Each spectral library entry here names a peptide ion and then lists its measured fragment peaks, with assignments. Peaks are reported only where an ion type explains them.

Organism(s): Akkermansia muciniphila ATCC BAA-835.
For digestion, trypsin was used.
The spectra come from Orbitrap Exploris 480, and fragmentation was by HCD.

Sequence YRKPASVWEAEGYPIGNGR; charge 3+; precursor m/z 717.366
102.0550:3 E immonium
136.0757:15 Y immonium
159.0918:24 W immonium
201.0871:3 internal EA
258.1082:3 internal AEG
303.1448:3 b2-NH3
307.1747:23 y6²⁺
316.1301:7 internal WE
320.1727:3 b2
387.1653:3 internal WEA
388.7028:3 y7²⁺
401.7282:4 b7²⁺
403.2049:16 y4
448.2654:2 b3
494.7717:6 b8²⁺
516.2904:9 y5
550.2914:3 b9-H2O²⁺
559.2934:16 b9²⁺
594.8115:14 b10²⁺
613.3420:100 y6
659.3314:8 b11²⁺
685.3817:2 b6-H2O
687.8450:13 b12²⁺
703.3919:3 b6
769.3749:6 b13²⁺
774.4632:7 a7
776.4060:13 y7
802.4573:15 b7
833.4274:43 y8
960.5477:3 a8
962.4697:23 y9
988.5355:7 b8
1033.5096:28 y10
1117.5808:7 b9
1144.5411:3 y11-H2O
1162.5515:12 y11
1188.6132:4 b10
1348.6345:3 y12
1374.6832:6 b12
1537.7375:4 b13
Chance of being right: 0.99

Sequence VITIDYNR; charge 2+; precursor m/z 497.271
175.1194:9 y1
185.1649:49 a2
187.1443:10 internal IT-CO
197.1278:1 internal IT-H2O
213.1600:16 b2
215.1388:3 internal IT
272.1357:2 y2-NH3
296.1975:4 b3-H2O
314.2085:5 b3
330.1658:2 internal TID
438.7324:3 y7-H2O²⁺
452.2257:19 y3
488.2645:3 p-H2O²⁺
488.7540:2 p-NH3²⁺
550.2247:2 y4-NH3
567.2520:26 y4
680.3373:19 y5
781.3845:100 y6
894.4647:6 y7
Chance of being right: 0.99

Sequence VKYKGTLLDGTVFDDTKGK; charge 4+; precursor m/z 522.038
120.0808:72 F immonium
129.1022:100 y1-H2O
136.0763:8 Y immonium
147.1128:9 y1
204.1340:10 y2
211.1447:7 b2-NH3
228.1713:9 b2
256.0936:8 internal DGT-H2O
274.1035:11 internal DGT
332.2295:10 y3
405.7038:24 y7²⁺
433.2781:17 y4
455.2372:8 y8²⁺
509.8014:9 b9²⁺
534.2719:10 y10²⁺
548.3035:27 y5
579.8326:16 b11-H2O²⁺
588.8328:11 b11²⁺
591.7850:15 y11²⁺
629.3605:8 b12-H2O²⁺
645.3228:7 y6-H2O
663.3299:65 y6
790.4807:15 b7
810.3995:75 y7
909.4711:14 y8
1176.6696:7 b11
Chance of being right: 0.99

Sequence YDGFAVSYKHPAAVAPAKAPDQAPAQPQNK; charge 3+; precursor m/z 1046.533
129.1018:17 y1-H2O
226.1193:12 internal QP
261.1555:14 y2
297.1922:15 internal PAK
336.1192:15 b3
368.2316:17 internal APAK
391.1600:14 internal DGFA
469.2405:14 y4-NH3
486.2666:100 y4
526.2289:11 a5
554.2261:13 b5
597.2991:17 y11²⁺
632.8185:8 y12²⁺
653.2925:10 b6
696.8660:10 y13²⁺
704.3404:11 b13²⁺
704.8388:13 b13²⁺ 13C
753.8759:9 b14²⁺
780.9102:34 y15²⁺
782.4156:54 y7
789.3907:23 b15²⁺
816.4241:12 y16²⁺
853.4576:15 y8
937.4891:20 b18²⁺
953.8359:9 y28³⁺
954.1705:27 y28³⁺ 13C
963.9965:24 b19-H2O²⁺
964.4936:31 y9-NH3
973.0012:48 b19²⁺
981.5132:16 y9
985.5261:29 y20²⁺
1040.8640:15 p-NH3³⁺
1054.0613:20 y21²⁺
1079.0394:10 b21²⁺
1079.5472:16 b21²⁺ 13C
1150.5308:35 b10-H2O
1178.6027:15 b23²⁺
1193.5920:89 y11
1243.1577:27 y24²⁺
1262.6460:10 b25²⁺
1264.6299:28 y12
1292.6998:13 y25²⁺
1326.6689:33 b26²⁺
1392.7274:8 y13
1506.7427:10 b14
1560.8099:21 y15
1577.7701:25 b15
Chance of being right: 0.99

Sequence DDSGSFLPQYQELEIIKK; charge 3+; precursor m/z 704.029
101.0711:10 Q immonium
120.0808:21 F immonium
129.1022:38 y1-H2O
136.0759:16 Y immonium
147.1128:8 y1
203.0660:26 a2
226.1189:27 internal PQ
231.0615:40 b2
235.1075:6 internal SF
275.2080:9 y2
292.1294:8 internal QY
318.0943:6 b3
339.2033:6 internal LPQ
357.1046:6 b4-H2O
388.2908:5 y3
444.1370:5 b5-H2O
637.8577:6 y10-NH3²⁺
686.3760:5 y11-NH3²⁺
694.8927:100 y11²⁺
743.5047:7 y6
751.4331:20 y12²⁺
1000.6108:13 y8
1163.6610:25 y9
1291.7275:5 y10
1388.7822:44 y11
Chance of being right: 0.99

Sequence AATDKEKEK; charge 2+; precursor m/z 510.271
115.0873:49 a2
129.1022:75 y1-H2O
130.0867:23 y1-NH3
143.0810:52 b2
147.1133:49 y1
258.1443:20 y2-H2O
364.1865:80 b7-NH3²⁺
404.2486:26 y3
430.2338:26 y7-H2O²⁺
465.7513:30 y8-H2O²⁺
474.7531:76 y8²⁺
501.2669:100 p-H2O²⁺
533.2955:28 y4
616.2962:14 b6
661.3968:29 y5
776.4169:32 y6
873.4462:38 b8
877.4741:65 y7
948.5119:13 y8
Chance of being right: 0.99